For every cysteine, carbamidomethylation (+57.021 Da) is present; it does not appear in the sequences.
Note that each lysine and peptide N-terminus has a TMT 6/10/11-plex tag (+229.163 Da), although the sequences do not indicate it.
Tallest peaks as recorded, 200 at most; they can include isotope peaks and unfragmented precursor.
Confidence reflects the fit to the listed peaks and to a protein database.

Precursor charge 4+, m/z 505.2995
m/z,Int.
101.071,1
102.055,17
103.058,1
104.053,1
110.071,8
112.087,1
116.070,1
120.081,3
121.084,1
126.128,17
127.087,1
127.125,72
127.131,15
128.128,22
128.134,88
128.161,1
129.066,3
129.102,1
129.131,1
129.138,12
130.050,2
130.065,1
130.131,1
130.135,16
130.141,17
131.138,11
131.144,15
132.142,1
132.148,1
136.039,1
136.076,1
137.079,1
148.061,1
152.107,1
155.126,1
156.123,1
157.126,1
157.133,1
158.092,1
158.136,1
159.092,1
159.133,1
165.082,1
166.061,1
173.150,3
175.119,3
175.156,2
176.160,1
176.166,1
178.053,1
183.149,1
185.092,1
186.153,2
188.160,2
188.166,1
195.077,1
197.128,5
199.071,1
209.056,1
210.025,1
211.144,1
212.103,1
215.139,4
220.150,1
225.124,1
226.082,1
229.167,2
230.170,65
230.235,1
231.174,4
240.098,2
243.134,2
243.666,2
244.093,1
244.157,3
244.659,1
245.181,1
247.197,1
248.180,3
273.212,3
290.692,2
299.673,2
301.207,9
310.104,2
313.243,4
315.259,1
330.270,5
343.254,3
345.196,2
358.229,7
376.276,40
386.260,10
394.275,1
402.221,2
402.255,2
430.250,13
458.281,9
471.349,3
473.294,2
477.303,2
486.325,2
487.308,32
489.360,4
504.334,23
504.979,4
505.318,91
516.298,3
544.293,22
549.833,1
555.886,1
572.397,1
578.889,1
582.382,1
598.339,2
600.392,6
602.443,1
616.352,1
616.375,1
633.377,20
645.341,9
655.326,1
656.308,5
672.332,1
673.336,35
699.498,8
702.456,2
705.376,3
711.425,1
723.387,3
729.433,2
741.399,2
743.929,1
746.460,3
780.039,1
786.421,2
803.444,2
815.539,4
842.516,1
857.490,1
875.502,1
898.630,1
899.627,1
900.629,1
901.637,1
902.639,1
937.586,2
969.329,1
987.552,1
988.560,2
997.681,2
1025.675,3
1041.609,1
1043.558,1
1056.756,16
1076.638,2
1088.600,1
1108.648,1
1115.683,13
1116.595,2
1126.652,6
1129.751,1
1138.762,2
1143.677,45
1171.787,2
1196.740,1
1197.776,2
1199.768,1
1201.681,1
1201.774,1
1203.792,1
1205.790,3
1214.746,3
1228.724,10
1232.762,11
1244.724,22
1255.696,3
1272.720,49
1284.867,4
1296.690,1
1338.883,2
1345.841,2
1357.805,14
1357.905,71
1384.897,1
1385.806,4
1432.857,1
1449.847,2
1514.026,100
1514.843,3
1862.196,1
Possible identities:
* AENELKELEQK	99%
Chemical formula: C80[13C]12H155N18[15N]3O28
Calculated monoisotopic mass: 2017.1664 Da
Bond coverage: 10 of 10
Protein: Myosin-11 (MYH11, P35749)
Residues: 871-881
Interpreted peaks:
mz,ion
101.07,immonium Q
102.06,immonium E
103.06,immonium E 13C
126.13,reporter ion
127.13,reporter ion
127.13,reporter ion
128.13,reporter ion
128.13,reporter ion
129.13,reporter ion
129.14,reporter ion
130.13,reporter ion
130.14,reporter ion
130.14,reporter ion
131.14,reporter ion
131.14,reporter ion
132.14,reporter ion 13C
132.15,reporter ion 13C
230.17,whole tag
231.17,whole tag 13C
244.16,y2-17^2+
244.66,y2-17^2+ 13C
273.21,a1
301.21,b1
376.28,y1
402.26,a2
430.25,b2
486.33,y2-18
487.31,y2-17
516.30,a3
544.29,b3
582.38,ELK-18 internal
600.39,ELK internal
616.35,y3-17
633.38,y3
645.34,a4
655.33,b4-18
656.31,b4-17
673.34,b4
729.43,y4-17
746.46,y4
786.42,b5
857.49,y5-18
875.50,y5
1115.68,a6
1126.65,b6-17
1143.68,b6
1214.75,y6-18
1232.76,y6
1244.72,a7
1255.70,b7-17
1272.72,b7
1345.84,y7
1357.81,a8
1385.81,b8
1514.84,b9

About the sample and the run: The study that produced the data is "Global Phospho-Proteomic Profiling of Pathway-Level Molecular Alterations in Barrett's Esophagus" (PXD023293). The specimen is from Homo sapiens. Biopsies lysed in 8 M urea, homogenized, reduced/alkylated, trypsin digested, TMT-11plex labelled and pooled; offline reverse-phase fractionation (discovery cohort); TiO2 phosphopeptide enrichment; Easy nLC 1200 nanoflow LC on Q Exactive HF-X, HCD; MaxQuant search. Recorded for this sample: material: esophageal biopsy; multiplexed: Barrett's esophagus, paired adjacent normal and non-Barrett's control biopsies. The digest was prepared with trypsin. Spectra were acquired on Q Exactive HF-X. These are deconvoluted peaks, so an ion of higher charge, the precursor included, can appear at its 1+ m/z.